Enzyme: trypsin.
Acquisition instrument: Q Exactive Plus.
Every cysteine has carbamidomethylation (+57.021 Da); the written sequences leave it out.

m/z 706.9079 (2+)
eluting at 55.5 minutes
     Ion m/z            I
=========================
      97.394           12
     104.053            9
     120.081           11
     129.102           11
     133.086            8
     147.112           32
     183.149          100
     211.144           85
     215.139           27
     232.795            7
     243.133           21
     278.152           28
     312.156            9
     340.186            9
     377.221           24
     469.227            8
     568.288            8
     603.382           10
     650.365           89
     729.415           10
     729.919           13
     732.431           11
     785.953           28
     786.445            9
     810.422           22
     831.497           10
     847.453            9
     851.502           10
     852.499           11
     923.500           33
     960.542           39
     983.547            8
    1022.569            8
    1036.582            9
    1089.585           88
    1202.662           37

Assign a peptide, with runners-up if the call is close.
LPIEEVELLVMK
Probability correct: 99%

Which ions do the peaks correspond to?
{"183.149": "a2", "650.365": "y11^2", "1089.585": "y9", "211.144": "b2", "960.542": "y8", "1202.662": "y10", "923.500": "b8", "147.112": "y1", "278.152": "y2", "215.139": "int. IE-28", "377.221": "y3", "810.422": "b7", "243.133": "int. IE", "129.102": "y1-18", "732.431": "y6", "831.497": "y7", "603.382": "y5", "340.186": "int. PIE", "104.053": "Imm-M", "1036.582": "b9", "469.227": "int. PIEE"}